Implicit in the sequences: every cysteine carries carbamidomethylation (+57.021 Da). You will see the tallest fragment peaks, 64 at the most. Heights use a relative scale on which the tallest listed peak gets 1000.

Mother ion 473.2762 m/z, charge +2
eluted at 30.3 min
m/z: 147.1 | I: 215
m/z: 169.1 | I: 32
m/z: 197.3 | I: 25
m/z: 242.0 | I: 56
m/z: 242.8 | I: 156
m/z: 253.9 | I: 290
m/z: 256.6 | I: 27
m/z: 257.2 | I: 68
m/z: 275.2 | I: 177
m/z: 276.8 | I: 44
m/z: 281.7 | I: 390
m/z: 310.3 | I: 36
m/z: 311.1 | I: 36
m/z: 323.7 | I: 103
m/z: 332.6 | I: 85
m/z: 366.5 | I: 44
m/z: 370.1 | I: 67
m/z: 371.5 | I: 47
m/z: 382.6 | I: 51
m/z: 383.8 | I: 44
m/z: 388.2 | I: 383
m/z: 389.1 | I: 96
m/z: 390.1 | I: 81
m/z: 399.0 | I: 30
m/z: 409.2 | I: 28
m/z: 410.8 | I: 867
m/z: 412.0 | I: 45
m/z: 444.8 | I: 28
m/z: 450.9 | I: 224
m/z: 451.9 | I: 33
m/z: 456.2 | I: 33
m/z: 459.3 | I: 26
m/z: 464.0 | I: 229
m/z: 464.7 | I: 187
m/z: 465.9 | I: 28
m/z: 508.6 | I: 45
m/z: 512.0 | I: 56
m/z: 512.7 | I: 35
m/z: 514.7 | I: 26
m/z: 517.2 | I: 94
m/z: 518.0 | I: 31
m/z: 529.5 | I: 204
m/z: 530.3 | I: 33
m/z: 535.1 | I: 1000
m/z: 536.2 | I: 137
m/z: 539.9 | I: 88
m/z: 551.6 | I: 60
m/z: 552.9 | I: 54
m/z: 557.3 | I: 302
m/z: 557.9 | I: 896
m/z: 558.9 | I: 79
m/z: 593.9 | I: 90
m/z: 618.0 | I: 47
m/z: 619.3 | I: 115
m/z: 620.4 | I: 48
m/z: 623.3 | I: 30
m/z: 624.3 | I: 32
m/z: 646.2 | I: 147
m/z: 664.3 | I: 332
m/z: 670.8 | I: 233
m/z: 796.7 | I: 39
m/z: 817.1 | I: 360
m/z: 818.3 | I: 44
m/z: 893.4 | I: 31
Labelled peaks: y1 +K (147.1), y2 +K (275.2), y3 +L (388.2), y4 +F (535.1), y5 +E (664.3), y5^2+ (332.6), b2 +[-17.0265]-QG (169.1), b3 +I (281.7), b4 +E (410.8), b5 +F (557.9), y3-H2O (370.1), y5-H2O (646.2), y5-H2O^2+ (323.7), b5-H2O (539.9), a3 (253.9), p-H2O^2+ (464.0), y3 isotope (389.1), y4 isotope (536.2), b5 isotope (558.9)
First choice: [-17.0265]-QGIEFLKK
Match confidence: 99%
PTMs: cyclisation to pyroglutamate on the N-terminus | Calculated monoisotopic mass: 944.5331 Da | Mass error: +5.0 ppm | Source protein: 1,4-alpha-glucan branching enzyme GlgB (glgB, A0A2T5IN37) | Residues: 338-345 | Observed mass: 944.538 Da | Residues whose order the peaks leave open: Q1-G2

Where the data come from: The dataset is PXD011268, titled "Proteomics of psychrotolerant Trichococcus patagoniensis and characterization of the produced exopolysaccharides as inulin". The sample material stems from Trichococcus patagoniensis. The proteins were cleaved with trypsin. The mass spectrometer used was LTQ Orbitrap, with CID as the fragmentation method. Fragment tolerance: 0.5 m/z.